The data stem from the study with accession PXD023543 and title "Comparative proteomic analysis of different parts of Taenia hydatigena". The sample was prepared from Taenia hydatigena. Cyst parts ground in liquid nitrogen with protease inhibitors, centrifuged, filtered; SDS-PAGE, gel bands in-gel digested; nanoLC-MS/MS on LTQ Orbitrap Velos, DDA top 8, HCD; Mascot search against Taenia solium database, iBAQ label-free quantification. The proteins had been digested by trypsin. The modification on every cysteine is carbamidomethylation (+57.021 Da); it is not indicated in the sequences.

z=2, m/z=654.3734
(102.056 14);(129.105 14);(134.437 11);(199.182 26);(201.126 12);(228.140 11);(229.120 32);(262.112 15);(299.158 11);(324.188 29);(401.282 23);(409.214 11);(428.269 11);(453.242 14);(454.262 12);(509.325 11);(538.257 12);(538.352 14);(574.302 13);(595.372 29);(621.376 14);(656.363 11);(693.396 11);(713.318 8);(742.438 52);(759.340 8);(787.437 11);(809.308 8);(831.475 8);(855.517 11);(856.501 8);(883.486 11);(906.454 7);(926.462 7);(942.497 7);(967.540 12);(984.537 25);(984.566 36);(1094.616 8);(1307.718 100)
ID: [-17.0265]-QIVELFGHILR [confident, 99%]
Mods: cyclisation to pyroglutamate on the N-terminus; Molecular formula: C62H98N16O15; Intensity explained: 36%; Cleavages seen: 6 of 10; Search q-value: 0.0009; Precursor neutral mass: 1306.732 Da
Assignments:
(102.056 14) <imm(E)>;(129.105 14) <unassigned>;(134.437 11) <unassigned>;(199.182 26) <unassigned>;(201.126 12) <unassigned>;(228.140 11) <unassigned>;(229.120 32) <unassigned>;(262.112 15) <unassigned>;(299.158 11) <unassigned>;(324.188 29) <b3>;(401.282 23) <y3>;(409.214 11) <unassigned>;(428.269 11) <y7 2+>;(453.242 14) <b4>;(454.262 12) <unassigned>;(509.325 11) <unassigned>;(538.257 12) <unassigned>;(538.352 14) <y4>;(574.302 13) <unassigned>;(595.372 29) <y5>;(621.376 14) <unassigned>;(656.363 11) <unassigned>;(693.396 11) <unassigned>;(713.318 8) <unassigned>;(742.438 52) <y6>;(759.340 8) <unassigned>;(787.437 11) <unassigned>;(809.308 8) <unassigned>;(831.475 8) <unassigned>;(855.517 11) <y7>;(856.501 8) <unassigned>;(883.486 11) <unassigned>;(906.454 7) <unassigned>;(926.462 7) <unassigned>;(942.497 7) <unassigned>;(967.540 12) <y8-NH3>;(984.537 25) <unassigned>;(984.566 36) <y8>;(1094.616 8) <unassigned>;(1307.718 100) <unassigned>